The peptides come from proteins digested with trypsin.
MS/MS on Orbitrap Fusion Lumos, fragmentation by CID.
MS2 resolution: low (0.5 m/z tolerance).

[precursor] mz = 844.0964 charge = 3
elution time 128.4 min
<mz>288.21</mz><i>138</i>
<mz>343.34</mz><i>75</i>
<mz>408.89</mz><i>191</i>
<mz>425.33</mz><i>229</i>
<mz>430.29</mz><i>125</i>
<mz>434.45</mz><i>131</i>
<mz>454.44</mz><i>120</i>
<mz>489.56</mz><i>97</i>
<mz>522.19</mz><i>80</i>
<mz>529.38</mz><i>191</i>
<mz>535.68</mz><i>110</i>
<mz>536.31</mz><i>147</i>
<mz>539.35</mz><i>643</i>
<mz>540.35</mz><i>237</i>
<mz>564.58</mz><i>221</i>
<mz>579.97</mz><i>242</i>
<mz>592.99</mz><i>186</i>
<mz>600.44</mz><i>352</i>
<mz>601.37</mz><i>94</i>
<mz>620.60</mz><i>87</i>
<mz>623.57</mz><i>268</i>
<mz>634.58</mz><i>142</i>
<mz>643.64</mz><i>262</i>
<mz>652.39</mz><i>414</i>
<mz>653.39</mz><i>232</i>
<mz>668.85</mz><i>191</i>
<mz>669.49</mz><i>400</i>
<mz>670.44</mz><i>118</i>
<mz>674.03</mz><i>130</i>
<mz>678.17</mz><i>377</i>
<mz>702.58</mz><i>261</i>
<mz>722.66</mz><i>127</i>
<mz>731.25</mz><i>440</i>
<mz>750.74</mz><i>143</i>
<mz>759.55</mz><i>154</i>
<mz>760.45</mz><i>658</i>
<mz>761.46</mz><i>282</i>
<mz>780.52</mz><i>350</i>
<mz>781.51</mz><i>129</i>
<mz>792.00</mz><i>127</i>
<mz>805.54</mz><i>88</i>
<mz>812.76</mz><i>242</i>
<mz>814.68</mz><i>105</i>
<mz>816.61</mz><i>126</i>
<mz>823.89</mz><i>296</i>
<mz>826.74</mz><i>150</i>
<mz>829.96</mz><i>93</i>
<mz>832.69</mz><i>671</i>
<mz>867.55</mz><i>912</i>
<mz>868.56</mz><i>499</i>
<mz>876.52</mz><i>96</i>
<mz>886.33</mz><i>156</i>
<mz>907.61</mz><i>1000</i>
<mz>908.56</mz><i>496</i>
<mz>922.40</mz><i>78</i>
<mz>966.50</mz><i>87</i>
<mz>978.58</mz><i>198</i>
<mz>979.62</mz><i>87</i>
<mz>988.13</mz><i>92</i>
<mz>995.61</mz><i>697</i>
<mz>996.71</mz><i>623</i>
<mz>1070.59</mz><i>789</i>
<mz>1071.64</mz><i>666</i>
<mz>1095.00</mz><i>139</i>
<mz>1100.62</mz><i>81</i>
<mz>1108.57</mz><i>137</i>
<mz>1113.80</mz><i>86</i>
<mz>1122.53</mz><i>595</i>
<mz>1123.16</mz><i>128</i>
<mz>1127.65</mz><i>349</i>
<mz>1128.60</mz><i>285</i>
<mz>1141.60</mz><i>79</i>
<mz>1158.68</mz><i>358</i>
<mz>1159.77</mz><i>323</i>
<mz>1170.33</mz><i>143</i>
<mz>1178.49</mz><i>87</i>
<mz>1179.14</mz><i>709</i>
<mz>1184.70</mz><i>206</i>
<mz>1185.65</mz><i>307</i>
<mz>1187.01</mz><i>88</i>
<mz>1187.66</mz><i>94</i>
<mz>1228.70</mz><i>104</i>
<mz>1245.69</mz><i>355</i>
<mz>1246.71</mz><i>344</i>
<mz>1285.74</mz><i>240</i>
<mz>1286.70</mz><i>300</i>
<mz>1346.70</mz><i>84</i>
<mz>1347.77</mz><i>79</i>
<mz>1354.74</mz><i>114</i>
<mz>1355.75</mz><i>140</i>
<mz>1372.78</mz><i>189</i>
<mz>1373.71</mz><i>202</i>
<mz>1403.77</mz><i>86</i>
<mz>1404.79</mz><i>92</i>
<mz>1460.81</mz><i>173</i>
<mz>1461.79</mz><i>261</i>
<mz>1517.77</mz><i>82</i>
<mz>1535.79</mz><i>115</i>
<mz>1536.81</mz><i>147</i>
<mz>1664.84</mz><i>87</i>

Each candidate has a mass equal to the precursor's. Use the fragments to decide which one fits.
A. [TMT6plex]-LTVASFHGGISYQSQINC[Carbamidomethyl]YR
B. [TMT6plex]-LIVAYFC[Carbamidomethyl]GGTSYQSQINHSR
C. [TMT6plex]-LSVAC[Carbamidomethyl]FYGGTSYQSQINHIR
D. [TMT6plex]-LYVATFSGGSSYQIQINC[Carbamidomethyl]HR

Candidate C.

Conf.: very strong, 99%
Identified fragments:
288.21: y2
343.34: b1
425.33: y3
430.29: b2
434.45: y7++
522.19: y4-NH3
529.38: b3
539.35: y4
540.35: y4 M+1
579.97: y9++
600.44: b4
601.37: b4 M+1
623.57: y10++
643.64: b10++
652.39: y5
653.39: y5 M+1
674.03: y11++
678.17: b11-H2O++
702.58: y12++
731.25: y13++
759.55: b12-H2O++
760.45: b5
761.46: b5 M+1
780.52: y6
781.51: y6 M+1
812.76: y14++
832.69: b13++
867.55: y7
868.56: y7 M+1
886.33: y15++
907.61: b6
908.56: b6 M+1
978.58: y8-NH3
979.62: y8-NH3 M+1
995.61: y8
1070.59: b7
1071.64: b7 M+1
1122.53: b18++
1127.65: b8
1128.60: b8 M+1
1141.60: y9-NH3
1158.68: y9
1159.77: y9 M+1
1178.49: b19++
1184.70: b9
1228.70: y10-NH3
1245.69: y10
1246.71: y10 M+1
1285.74: b10
1346.70: y11
1347.77: y11 M+1
1354.74: b11-H2O
1372.78: b11
1373.71: b11 M+1
1403.77: y12
1404.79: y12 M+1
1460.81: y13
1517.77: b12-H2O
1535.79: b12